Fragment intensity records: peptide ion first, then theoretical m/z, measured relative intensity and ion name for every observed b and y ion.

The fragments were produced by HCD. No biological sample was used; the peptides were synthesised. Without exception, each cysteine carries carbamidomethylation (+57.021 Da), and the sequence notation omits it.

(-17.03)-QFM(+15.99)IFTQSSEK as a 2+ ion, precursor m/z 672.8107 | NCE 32
406.143[999] <b3>
826.394[440] <y7>
679.326[350] <y6>
939.478[150] <y8>
450.219[130] <y4>
519.227[80] <b4>
578.278[80] <y5>
363.187[60] <y3>
147.113[50] <y1>
276.155[20] <y2>
259.108[10] <b2>

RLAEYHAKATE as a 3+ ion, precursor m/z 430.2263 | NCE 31
470.272[999] <b4>
148.060[670] <y1>
633.336[621] <b5>
385.701[524] <b6^2>
520.785[426] <b9^2>
519.277[390] <y5>
328.672[366] <y6^2>
485.267[329] <b8^2>
421.219[256] <b7^2>
249.108[207] <y2>
571.309[207] <b10^2>
410.203[195] <y7^2>
341.230[171] <b3>
448.240[110] <y4>
656.336[110] <y6>
841.432[110] <b7>
770.394[85] <b6>
270.192[37] <b2>
320.145[24] <y3>
566.785[12] <y10^2>

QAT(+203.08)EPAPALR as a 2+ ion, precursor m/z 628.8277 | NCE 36
624.383[999] <y6>
456.293[200] <y4>
175.119[110] <y1>
753.425[100] <y7>
200.103[90] <b2>
312.695[70] <y6^2>
527.330[60] <y5>
288.203[10] <y2>
1057.552[10] <y8>

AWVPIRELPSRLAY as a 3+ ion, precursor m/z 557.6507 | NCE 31
657.880[999] <y11^2>
707.414[589] <y12^2>
258.124[350] <b2>
706.388[70] <y6>
800.454[40] <y13^2>
357.192[30] <b3>
609.354[30] <y10^2>
353.698[20] <y6^2>
567.329[10] <b5>
852.473[10] <b7>

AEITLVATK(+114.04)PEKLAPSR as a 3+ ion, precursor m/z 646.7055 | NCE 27
705.907[999] <y12^2>
812.973[859] <y14^2>
656.373[799] <y11^2>
762.449[519] <y13^2>
897.515[320] <y8>
869.515[300] <y15^2>
201.087[290] <b2>
620.854[270] <y10^2>
415.219[160] <b4>
570.330[110] <y9^2>
314.171[100] <b3>
449.261[60] <y8^2>
359.204[50] <y3>
430.241[50] <y4>
528.303[50] <b5>
543.325[40] <y5>
627.371[40] <b6>
671.420[30] <y6>
1240.701[30] <y10>
175.119[20] <y1>
1139.653[20] <y9>
1311.738[20] <y11>

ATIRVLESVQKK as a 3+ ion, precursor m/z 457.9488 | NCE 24
600.377[999] <y10^2>
650.901[539] <y11^2>
589.367[340] <y5>
718.409[230] <y6>
295.187[210] <y5^2>
541.346[200] <b5>
173.092[150] <b2>
654.430[150] <b6>
783.472[140] <b7>
543.835[130] <y9^2>
403.266[100] <y3>
502.335[80] <y4>
870.504[70] <b8>
392.240[60] <b7^2>
147.113[50] <y1>
271.176[50] <b5^2>
327.719[50] <b6^2>
359.708[50] <y6^2>
442.277[50] <b4>
275.208[40] <y2>
416.250[30] <y7^2>
435.756[30] <b8^2>
221.642[20] <b4^2>
251.671[20] <y4^2>
831.493[20] <y7>
969.573[20] <b9>
1097.631[10] <b10>

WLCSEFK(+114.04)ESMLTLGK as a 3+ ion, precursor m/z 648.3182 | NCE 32
878.465[999] <y8>
749.423[899] <y7>
204.134[709] <y2>
418.266[569] <y4>
317.218[440] <y3>
531.350[350] <y5>
822.392[350] <y13^2>
300.171[270] <b2>
662.391[260] <y6>
1120.603[210] <y9>
147.113[190] <y1>
823.344[190] <b6>
1267.672[170] <y10>
634.339[160] <y10^2>
560.805[150] <y9^2>
460.201[110] <b3>
878.934[110] <y14^2>
742.377[70] <y12^2>
1483.746[70] <y12>
676.276[60] <b5>
1396.714[50] <y11>

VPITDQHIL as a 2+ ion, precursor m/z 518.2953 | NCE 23
468.761[999] <y8^2>
452.748[270] <b8^2>
726.378[180] <y6>
839.462[170] <y7>
396.206[150] <b7^2>
791.405[120] <b7>
197.128[100] <b2>
936.515[80] <y8>
510.303[50] <y4>
526.287[50] <b5>
245.186[40] <y2>
310.213[40] <b3>
420.235[40] <y7^2>
625.330[40] <y5>
382.245[10] <y3>
411.260[10] <b4>

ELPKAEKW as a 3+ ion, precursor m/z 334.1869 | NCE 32
661.367[999] <y5>
333.192[879] <y2>
379.713[879] <y6^2>
533.272[749] <y4>
205.097[569] <y1>
331.187[260] <y5^2>
462.235[210] <y3>
243.134[50] <b2>

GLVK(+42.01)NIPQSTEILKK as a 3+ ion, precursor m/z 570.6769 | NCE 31
1043.609[999] <y9>
522.308[759] <y9^2>
720.925[350] <y12^2>
818.498[340] <y7>
270.181[290] <b3>
171.113[260] <b2>
770.459[240] <y13^2>
667.414[140] <b6>
946.557[100] <y8>
731.466[90] <y6>
1270.737[90] <y11>
501.376[80] <y4>
147.113[70] <y1>
1156.694[70] <y10>
275.208[60] <y2>
554.330[60] <b5>
578.850[60] <y10^2>
630.419[60] <y5>
388.292[50] <y3>
440.287[30] <b4>
635.872[30] <y11^2>
409.753[20] <y7^2>

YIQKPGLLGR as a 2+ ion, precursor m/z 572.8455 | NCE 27
612.383[999] <y6>
868.536[280] <y8>
405.213[230] <b3>
740.478[230] <y7>
434.772[220] <y8^2>
277.155[170] <b2>
491.314[100] <y9^2>
370.742[50] <y7^2>
533.308[40] <b4>
175.119[30] <y1>
515.330[30] <y5>
232.140[20] <y2>
345.224[20] <y3>